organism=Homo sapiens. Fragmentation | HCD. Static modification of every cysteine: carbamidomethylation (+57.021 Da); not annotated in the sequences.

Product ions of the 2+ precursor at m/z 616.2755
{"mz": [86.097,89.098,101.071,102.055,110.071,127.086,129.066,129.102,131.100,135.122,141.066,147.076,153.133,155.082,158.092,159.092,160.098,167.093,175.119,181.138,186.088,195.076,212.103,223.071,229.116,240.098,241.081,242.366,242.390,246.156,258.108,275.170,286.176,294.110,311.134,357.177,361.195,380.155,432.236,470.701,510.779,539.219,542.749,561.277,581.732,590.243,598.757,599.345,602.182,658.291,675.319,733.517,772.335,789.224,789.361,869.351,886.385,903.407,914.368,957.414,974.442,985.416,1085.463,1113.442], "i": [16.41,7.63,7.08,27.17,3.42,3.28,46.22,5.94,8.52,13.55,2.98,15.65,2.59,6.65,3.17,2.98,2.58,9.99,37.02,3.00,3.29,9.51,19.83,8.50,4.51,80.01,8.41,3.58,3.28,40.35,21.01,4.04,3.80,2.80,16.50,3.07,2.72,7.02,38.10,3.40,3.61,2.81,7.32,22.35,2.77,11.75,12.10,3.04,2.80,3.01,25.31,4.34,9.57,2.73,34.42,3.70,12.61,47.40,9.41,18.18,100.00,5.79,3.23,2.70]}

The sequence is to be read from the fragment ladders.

The precursor sits at m/z 616.2755 with charge 2+, so the neutral mass is 1230.536 Da.

y ladder (C-terminus first), start = water + proton (19.018):
y1 175.119: +156.101 = R
y2 246.156: +71.037 = A
y3 432.236: +186.080 = W
y4 561.277: +129.041 = E
y5 675.319: +114.042 = N
y6 789.361: +114.042 = N
y7 903.407: +114.046 = N
y8 974.442: +71.035 = A
The whole peptide (MH+) lies 257.10 above the last y ion, matching a gap (could be A + W, or C(+57.02) + P, or E + Q, in either order)

Together the steps give <gap 257.10>ANNNEWAR, with each open stretch written as its mass.

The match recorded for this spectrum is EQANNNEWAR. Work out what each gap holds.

257.10 Da is EQ, whose residues add up to 257.101.
Whole peptide: calculated 1230.538 Da, measured 1230.536.

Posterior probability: 0.99
What each peak is: 101.071: imm(Q) | 102.055: a1+ | 158.092: y1-NH3+ | 159.092: imm(W) | 175.119: y1+ | 186.088: int AN | 240.098: b2-H2O+ | 241.081: b2-NH3+ | 246.156: y2+ | 258.108: b2+ | 311.134: b3-H2O+ | 432.236: y3+ | 539.219: b5-H2O+ | 542.749: y9-H2O++ | 561.277: y4+ | 658.291: y5-NH3+ | 675.319: y5+ | 772.335: y6-NH3+ | 789.361: y6+ | 886.385: y7-NH3+ | 903.407: y7+ | 957.414: y8-NH3+ | 974.442: y8+